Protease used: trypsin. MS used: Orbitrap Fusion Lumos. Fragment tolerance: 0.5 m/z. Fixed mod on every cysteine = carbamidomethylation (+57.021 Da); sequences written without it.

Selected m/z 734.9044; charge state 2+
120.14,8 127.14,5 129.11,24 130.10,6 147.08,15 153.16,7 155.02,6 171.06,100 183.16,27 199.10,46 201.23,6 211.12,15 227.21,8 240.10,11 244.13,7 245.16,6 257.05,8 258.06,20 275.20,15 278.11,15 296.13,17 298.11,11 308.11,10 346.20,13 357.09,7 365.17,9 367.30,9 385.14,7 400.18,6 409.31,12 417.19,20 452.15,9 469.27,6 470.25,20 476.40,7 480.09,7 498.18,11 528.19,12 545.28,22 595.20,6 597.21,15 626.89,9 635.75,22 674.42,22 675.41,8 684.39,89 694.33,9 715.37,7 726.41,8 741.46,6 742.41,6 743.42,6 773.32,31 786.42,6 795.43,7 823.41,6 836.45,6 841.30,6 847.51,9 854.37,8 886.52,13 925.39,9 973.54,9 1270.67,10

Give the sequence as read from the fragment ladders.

Given a precursor m/z of 734.9044 and a charge of 2+, the neutral mass equals 1467.794 Da.

y-ion series, C-terminus onward, starting at 19.018 (water plus a proton):
y1 147.08: +128.06 = K/Q
y2 275.20: +128.12 = K/Q
y3 346.20: +71.00 = A
y4 417.19: +70.99 = A
y5 545.28: +128.09 = K/Q
y6 674.42: +129.14 = E
y7 773.32: +98.90 = V
y8 886.52: +113.20 = L/I
y9 973.54: +87.02 = S
y ion 1270.67: +297.13 = maybe C(+57.02) + H; order not shown
Last y ion to whole peptide (MH+): 198.13 = maybe P + T, or V + V; order not shown

b series (read from the N-terminus; start 1.007, a proton):
b2 199.10: +198.09 = maybe P + T, or V + V; order not shown
b3 296.13: +97.03 = P
b4 409.31: +113.18 = L/I
b ion 795.43: +386.12 = a gap of unknown composition

Given the precursor mass, the b ion at 409.31 and the y ion at 973.54 break bonds that are 86.96 apart: S

Together the steps give [198.09]PLSSLVE(K/Q)AA(K/Q)(K/Q), with each open stretch written as its mass. Mass does not tell L from I, so L stands for either.

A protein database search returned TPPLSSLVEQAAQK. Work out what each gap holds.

198.09: TP, 198.100 by calculation
Whole peptide: calculated 1467.793 Da, measured 1467.794.

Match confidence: very strong
Fragment annotation:
a2: 171.06
y13++: 684.39
b2: 199.10
y7: 773.32
y1-H2O: 129.11
y12++: 635.75
y6: 674.42
y5: 545.28
y4: 417.19
y2-NH3: 258.06
b3: 296.13
y1: 147.08
y2: 275.20
b3-H2O: 278.11
y3: 346.20
y8: 886.52
y5-NH3: 528.19
b4: 409.31
y12: 1270.67
y9: 973.54
y12-H2O++: 626.89
y6 isotope: 675.41
b8: 795.43
y4-NH3: 400.18